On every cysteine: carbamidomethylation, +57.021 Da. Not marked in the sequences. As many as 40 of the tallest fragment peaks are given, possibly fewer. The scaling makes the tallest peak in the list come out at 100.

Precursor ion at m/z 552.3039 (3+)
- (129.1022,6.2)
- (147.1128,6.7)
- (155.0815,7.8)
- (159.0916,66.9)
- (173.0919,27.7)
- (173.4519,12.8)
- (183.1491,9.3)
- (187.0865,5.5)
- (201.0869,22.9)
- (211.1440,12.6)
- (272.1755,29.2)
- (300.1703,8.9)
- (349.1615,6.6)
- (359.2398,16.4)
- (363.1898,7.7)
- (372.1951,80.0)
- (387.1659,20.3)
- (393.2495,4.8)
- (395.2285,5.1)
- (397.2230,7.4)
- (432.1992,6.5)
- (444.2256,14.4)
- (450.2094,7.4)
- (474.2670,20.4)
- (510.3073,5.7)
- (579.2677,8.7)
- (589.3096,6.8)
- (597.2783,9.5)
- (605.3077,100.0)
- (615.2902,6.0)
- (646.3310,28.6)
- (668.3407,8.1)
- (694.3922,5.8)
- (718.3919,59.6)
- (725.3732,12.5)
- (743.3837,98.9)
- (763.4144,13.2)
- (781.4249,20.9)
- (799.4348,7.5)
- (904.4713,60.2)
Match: LPLWTTSLPGGHTFK (prob. 99%)
PTMs: none
Elemental formula: C79H119N19O20
Theoretical neutral mass: 1653.8879 Da
Precursor mass error: +1.2 ppm
Cleavages seen: 8 of 14
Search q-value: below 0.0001
Source protein: D-lactate dehydrogenase (cytochrome) (SMUL_0787, A0AA86DYV9)
Residues: 686-700
Measured neutral mass: 1653.890 Da
Stretches of unproven order: L1-P2, L3-W4, T5-S7, G11-H12, T13-F14
Matched peaks:
m/z 147.1128: y1+ +K
m/z 395.2285: y3+ +TF
m/z 589.3096: y5+ +GH
m/z 646.3310: y6+ +G
m/z 743.3837: y7+ +P
m/z 372.1951: y7++
m/z 211.1440: b2+ +LP
m/z 510.3073: b4+ +LW
m/z 799.4348: b7+ +TTS
m/z 129.1022: y1-H2O+
m/z 725.3732: y7-H2O+
m/z 363.1898: y7-H2O++
m/z 694.3922: b6-H2O+
m/z 781.4249: b7-H2O+
m/z 183.1491: a2+
m/z 155.0815: int. PG
m/z 272.1755: int. LW-CO
m/z 300.1703: int. LW
m/z 349.1615: int. PGGH
m/z 397.2230: int. PLW
m/z 450.2094: int. PGGHT
m/z 597.2783: int. PGGHTF
m/z 159.0916: imm(W)
Apparently also in the isolation window: AEWIMDLAR, charge 2, m/z 552.78; its peaks: b2+ 201.0869, y3+ 359.2398, b3+ 387.1659, y4+ 474.2670, y5+ 605.3077, y6+ 718.3919, y7+ 904.4713

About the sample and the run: Organisms in this study: Sulfurospirillum multivorans and Sulfurospirillum cavolei NBRC 109482. Recorded for this sample: material: cells; extract: crude extract, short SDS gel cleanup. The protein sample was treated with trypsin for digestion. Fragmentation was carried out by HCD, with Orbitrap Fusion as the instrument.